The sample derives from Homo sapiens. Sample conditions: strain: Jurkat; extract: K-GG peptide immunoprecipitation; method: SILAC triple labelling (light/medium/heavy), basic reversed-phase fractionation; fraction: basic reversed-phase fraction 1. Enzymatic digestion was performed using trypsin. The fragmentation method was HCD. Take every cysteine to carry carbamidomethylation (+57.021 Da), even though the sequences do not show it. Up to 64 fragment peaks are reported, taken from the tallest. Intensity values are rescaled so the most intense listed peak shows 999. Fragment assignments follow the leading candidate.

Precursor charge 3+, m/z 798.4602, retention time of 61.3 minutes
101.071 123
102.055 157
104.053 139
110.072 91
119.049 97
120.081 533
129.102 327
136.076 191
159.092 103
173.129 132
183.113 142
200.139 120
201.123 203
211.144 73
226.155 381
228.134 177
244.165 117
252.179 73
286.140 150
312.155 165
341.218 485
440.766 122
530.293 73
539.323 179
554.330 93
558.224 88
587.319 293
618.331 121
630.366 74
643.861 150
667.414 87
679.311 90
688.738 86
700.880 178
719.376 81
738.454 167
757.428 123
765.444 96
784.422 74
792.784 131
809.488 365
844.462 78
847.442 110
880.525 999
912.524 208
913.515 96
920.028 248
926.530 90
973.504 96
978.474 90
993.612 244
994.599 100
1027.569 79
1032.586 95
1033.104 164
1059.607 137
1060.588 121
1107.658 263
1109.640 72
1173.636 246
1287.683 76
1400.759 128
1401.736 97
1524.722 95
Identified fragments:
244.165 y2 +PK
341.218 y3 +P
539.323 y5 +PT
667.414 y6 +K
738.454 y7 +A
809.488 y8 +A
880.525 y9 +A
440.766 y9++
993.612 y10 +I
1107.658 y11 +N
554.330 y11++
920.028 y17++
1032.586 y19++ +PK
688.738 y19+++
201.123 b2 +LS
765.444 b7
912.524 b8 +F
530.293 b9++ +F
1173.636 b10 +N
587.319 b10++
643.861 b11++ +L
1400.759 b12 +N
700.880 b12++
757.428 b13++ +I
129.102 y1-H2O
226.155 y2-H2O
183.113 b2-H2O
312.155 b3-H2O
784.422 b14-NH3++
173.129 a2
792.784 prec-NH3+++
200.139 int. AK
211.144 int. PI
228.134 int. NL
102.055 immonium E
120.081 immonium F
Peptide candidates:
1) LSEPKPIFFNLNIAAAKPTPPK - very strong
Calculated mass: 2392.3519 Da
Error: +2.9 ppm
Bonds covered: 16 of 21
Measured neutral mass: 2392.359 Da